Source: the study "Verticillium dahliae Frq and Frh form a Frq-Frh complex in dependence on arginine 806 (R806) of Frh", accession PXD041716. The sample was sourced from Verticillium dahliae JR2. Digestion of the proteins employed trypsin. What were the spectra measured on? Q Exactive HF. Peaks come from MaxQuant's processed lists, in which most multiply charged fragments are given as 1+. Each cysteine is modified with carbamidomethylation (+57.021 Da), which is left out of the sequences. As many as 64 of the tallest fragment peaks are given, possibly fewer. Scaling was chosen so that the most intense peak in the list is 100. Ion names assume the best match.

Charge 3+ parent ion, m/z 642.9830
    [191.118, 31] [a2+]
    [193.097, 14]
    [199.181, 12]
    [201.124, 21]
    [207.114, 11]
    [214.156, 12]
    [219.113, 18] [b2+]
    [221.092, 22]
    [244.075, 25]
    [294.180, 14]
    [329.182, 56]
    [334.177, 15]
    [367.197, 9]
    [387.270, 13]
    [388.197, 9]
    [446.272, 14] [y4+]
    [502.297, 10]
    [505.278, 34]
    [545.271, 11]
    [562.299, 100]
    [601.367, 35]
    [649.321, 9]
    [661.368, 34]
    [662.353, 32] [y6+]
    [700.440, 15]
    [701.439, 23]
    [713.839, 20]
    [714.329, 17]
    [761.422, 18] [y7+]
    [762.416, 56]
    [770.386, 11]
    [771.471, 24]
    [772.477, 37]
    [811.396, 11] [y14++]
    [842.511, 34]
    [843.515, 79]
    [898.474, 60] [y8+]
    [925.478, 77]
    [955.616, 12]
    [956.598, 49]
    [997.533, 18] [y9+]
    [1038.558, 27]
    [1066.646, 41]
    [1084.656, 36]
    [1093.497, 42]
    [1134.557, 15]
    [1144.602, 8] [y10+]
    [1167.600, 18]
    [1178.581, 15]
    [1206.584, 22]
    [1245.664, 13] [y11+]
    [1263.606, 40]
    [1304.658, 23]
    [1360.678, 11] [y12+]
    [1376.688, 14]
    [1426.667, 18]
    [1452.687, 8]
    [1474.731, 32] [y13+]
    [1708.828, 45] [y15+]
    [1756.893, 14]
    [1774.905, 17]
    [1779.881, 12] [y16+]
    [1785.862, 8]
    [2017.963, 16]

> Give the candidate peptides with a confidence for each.
#1 FASFNDTFVHVTDLTGR - 0.99

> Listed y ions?
y4, y6, y7, y8, y9, y10, y11, y12, y13, y14, y15 and y16.

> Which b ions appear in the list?
b2.